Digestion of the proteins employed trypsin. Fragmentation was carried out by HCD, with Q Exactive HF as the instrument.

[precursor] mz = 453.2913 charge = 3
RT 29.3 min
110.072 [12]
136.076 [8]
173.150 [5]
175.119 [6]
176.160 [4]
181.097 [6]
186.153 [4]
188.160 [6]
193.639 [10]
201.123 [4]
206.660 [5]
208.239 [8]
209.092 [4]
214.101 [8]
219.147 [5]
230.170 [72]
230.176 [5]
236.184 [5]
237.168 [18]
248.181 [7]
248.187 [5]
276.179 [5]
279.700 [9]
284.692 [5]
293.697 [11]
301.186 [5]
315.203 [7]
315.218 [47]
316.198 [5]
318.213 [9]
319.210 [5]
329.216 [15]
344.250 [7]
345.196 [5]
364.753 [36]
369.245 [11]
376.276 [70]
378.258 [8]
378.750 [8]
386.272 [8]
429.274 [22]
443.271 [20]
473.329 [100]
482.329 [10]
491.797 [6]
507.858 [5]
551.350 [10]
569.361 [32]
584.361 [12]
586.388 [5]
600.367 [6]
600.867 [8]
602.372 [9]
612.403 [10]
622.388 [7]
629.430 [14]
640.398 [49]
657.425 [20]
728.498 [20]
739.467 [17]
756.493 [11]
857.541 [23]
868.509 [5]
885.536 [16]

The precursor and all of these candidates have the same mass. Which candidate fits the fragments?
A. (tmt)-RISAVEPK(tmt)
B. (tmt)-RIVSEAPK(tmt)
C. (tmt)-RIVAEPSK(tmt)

Which one? A, (tmt)-RISAVEPK(tmt).

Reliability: very strong
Ions assigned: y1 +K(tmt) = 376.276; y2 +P = 473.329; y2(2+) = 237.168; y3 +E = 602.372; b1 +(tmt)-R = 386.272; b1(2+) = 193.639; b3 +IS = 586.388; b3(2+) = 293.697; b4 +A = 657.425; b4(2+) = 329.216; b5 +V = 756.493; b5(2+) = 378.750; b6 +E = 885.536; b6(2+) = 443.271; b7(2+) +P = 491.797; y3-H2O = 584.361; b2-NH3 = 482.329; b3-NH3 = 569.361; b3-H2O(2+) = 284.692; b4-NH3 = 640.398; b5-NH3 = 739.467; b6-NH3 = 868.509; a4 = 629.430; a5 = 728.498; a6 = 857.541; int IS = 201.123; whole tag = 230.170